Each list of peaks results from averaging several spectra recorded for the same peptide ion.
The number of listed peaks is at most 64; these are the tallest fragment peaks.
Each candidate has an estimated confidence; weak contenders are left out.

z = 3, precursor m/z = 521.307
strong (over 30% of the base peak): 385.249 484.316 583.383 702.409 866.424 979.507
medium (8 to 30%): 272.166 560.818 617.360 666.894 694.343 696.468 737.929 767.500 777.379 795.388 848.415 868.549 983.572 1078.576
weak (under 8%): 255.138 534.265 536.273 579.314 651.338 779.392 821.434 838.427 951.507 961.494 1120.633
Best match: SAAVLHDTALVVLPR
Reliability: 0.99
Modified residues: none
Theoretical neutral mass: 1560.8988 Da
Backbone bonds with an ion: 13 of 14
Peaks accounted for:
484.316 → y4+
583.383 → y5+
866.424 → b9+
979.507 → b10+
702.409 → y13++
385.249 → y3+
696.468 → y6+
795.388 → b8+
983.572 → y9+
848.415 → b9-H2O+
560.818 → y10++
868.549 → y8+
767.500 → y7+
272.166 → y2+
777.379 → b8-H2O+
737.929 → y14++
617.360 → y11++
666.894 → y12++
694.343 → b7+
1078.576 → b11+
255.138 → y2-NH3+
1120.633 → y10+
838.427 → a9+
579.314 → b6+
951.507 → a10+
961.494 → b10-H2O+

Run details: Origin (species): Zea mays. Fragmentation technique: CID.